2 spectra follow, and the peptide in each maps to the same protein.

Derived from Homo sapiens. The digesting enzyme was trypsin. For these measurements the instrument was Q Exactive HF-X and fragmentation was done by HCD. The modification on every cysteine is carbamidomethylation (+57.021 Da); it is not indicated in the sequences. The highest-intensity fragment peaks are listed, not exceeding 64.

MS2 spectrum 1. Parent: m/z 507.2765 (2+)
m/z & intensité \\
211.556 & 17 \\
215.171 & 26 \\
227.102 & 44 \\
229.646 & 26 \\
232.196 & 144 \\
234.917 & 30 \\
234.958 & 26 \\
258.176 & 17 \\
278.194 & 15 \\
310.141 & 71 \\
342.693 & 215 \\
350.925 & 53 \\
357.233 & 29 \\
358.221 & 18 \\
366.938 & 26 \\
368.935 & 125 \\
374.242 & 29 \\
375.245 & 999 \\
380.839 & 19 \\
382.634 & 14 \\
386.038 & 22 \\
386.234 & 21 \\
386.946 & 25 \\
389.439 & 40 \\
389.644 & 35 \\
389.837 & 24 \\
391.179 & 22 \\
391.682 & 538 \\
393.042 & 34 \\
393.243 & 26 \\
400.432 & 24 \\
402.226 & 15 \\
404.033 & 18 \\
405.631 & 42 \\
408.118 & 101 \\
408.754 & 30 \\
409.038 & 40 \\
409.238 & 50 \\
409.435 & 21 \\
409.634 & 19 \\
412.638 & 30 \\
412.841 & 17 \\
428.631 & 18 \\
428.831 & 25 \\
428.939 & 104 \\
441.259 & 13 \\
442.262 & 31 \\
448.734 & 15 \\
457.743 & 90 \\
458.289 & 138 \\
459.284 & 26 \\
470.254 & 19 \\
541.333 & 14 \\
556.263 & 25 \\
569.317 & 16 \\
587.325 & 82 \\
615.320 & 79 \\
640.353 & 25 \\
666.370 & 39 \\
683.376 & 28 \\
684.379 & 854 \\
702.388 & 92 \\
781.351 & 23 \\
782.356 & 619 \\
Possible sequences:
#1 VK(+4.03)PET(+79.97)PPR(+6.02) (99%)
Annotated peaks: b2-NH3 215.171, int. PE 227.102, b4++ 229.646, b2 232.196, y2 278.194, y6-H3PO4++ 342.693, y3-H2O 357.233, y3-NH3 358.221, y3 375.245, y6++ 391.682, int. PET(+79.97) 408.118, y7-H3PO4++ 408.754, y7-H2O++ 448.734, y7++ 457.743, b4 458.289, b5-H3PO4 541.333, y4 556.263, y5-H3PO4 587.325, y6-H3PO4 684.379, y6 782.356

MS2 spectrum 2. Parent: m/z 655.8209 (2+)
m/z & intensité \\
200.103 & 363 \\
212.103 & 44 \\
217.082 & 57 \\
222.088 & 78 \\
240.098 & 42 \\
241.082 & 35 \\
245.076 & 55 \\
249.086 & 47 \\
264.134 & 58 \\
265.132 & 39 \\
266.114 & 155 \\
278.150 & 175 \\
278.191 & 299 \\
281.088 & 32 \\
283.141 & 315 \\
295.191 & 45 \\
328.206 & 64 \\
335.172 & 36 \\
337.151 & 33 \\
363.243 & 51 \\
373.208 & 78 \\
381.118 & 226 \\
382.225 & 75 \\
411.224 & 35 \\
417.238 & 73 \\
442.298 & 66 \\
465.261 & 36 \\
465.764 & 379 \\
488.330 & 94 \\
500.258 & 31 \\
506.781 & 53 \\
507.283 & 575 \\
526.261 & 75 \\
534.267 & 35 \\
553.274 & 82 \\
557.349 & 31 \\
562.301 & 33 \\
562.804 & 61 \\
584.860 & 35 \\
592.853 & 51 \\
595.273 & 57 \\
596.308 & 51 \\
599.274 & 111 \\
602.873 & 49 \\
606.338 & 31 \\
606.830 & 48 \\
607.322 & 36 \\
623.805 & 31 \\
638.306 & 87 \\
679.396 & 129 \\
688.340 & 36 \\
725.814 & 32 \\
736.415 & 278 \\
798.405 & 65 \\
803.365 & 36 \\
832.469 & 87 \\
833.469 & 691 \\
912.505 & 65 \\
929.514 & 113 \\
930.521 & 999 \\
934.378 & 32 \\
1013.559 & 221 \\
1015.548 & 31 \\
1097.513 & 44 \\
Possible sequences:
#1 AQT(+79.97)PPGPSLSGSK(+4.03) (99%)
Annotated peaks: b2 200.103, b3-H3PO4 283.141, y3 295.191, b3 381.118, y4 382.225, y9++ 417.238, y10++ 465.764, y11-H3PO4++ 507.283, b6-H3PO4 534.267, precursor-H3PO4++ 606.830, y7 679.396, y8 736.415, y9 833.469, y10-H2O 912.505, y10 930.521, y11-H3PO4 1013.559

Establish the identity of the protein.
Serine/arginine repetitive matrix protein 2 (SRRM2, Q9UQ35).